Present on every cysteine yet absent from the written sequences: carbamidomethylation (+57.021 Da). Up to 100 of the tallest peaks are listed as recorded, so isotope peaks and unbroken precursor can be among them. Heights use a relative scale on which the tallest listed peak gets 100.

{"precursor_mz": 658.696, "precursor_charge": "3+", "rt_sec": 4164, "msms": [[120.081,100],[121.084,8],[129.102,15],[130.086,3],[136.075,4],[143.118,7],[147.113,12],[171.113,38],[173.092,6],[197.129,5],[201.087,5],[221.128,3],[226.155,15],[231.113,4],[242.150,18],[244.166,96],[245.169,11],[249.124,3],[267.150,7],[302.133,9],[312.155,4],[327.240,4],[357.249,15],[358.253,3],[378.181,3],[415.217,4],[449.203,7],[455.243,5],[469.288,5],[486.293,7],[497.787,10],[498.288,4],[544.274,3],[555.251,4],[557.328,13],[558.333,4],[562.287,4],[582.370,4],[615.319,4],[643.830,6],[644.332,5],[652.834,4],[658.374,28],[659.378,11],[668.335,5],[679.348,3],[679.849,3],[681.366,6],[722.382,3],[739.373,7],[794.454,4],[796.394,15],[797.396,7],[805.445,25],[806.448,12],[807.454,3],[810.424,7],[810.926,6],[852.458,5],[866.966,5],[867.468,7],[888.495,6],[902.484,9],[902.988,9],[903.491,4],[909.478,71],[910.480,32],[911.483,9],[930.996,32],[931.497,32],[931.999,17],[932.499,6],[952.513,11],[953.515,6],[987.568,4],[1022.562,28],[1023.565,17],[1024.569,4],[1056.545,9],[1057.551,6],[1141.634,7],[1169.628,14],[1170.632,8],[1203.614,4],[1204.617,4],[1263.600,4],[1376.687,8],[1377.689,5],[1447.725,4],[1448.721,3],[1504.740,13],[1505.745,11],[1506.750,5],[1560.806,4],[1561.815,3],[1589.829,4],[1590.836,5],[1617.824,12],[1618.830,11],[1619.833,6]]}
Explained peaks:
immonium F	120.081
y2	244.166
b9	909.478
b2	171.113
b9 isotope	910.480
y17++	930.996
y17++ isotope	931.497
b10	1022.562
y7	805.445
b3	242.150
y17++ 2nd isotope	931.999
b10 isotope	1023.565
y1-H2O	129.102
y2-H2O	226.155
y3	357.249
b11	1169.628
y5	557.328
y7 isotope	806.448
y1	147.113
b15	1617.824
y8	952.513
y2 isotope	245.169
b15 isotope	1618.830
int. TAE	302.133
y16++	902.484
y16++ isotope	902.988
b9 2nd isotope	911.483
immonium F isotope	121.084
b11 isotope	1170.632
y15++ isotope	867.468
int. FTAE	449.203
y14++	810.424
a2	143.118
y4	486.293
a11	1141.634
y8 isotope	953.515
y14++ isotope	810.926
b15 2nd isotope	1619.833
int. TA	173.092
y17++ 3rd isotope	932.499
b9++	455.243
y15++	866.966
a15 isotope	1590.836
int. AE	201.087
b6	582.370
a15	1589.829
b10 2nd isotope	1024.569
y5 isotope	558.333
int. FT-H2O	231.113
b8	794.454
int. TAEL	415.217
y16++ 2nd isotope	903.491
int. FT-CO	221.128
y3 isotope	358.253
y1-NH3	130.086
int. FT	249.124
y7 2nd isotope	807.454
Hits: {"IGALARPDDIFFTAELPK": "secure"}
Formula: C92H144N22O26 | Monoisotopic mass: 1973.0622 Da | Bonds covered: 14 of 17 | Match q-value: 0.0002

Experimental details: Protein digestion was performed with trypsin. Instrument and fragmentation method: Orbitrap Exploris 480, HCD.